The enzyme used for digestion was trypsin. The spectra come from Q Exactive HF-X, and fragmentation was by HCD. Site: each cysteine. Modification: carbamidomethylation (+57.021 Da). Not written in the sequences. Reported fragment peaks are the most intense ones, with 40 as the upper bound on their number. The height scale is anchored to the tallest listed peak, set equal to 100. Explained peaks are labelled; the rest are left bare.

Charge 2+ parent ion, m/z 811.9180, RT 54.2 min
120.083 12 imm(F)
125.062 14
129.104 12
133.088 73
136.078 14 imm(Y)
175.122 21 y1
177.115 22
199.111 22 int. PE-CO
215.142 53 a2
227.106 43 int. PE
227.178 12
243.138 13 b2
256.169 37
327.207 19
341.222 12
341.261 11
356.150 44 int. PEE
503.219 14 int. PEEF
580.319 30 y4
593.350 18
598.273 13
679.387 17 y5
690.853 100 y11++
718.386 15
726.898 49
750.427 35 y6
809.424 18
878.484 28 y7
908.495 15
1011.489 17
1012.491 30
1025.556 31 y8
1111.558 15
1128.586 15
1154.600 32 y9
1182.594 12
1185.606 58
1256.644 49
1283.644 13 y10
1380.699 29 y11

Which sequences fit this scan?
EIPEEFQAVYLER
ID confidence: near certain, 99%

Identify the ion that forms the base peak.
m/z 690.853, ion y11++, the last 11 residues (PEEFQAVYLER), charge 2+.

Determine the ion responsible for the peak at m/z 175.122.
Peak m/z 175.122 -> y1: the last residue (R), charge 1+.

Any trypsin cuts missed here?
It has none.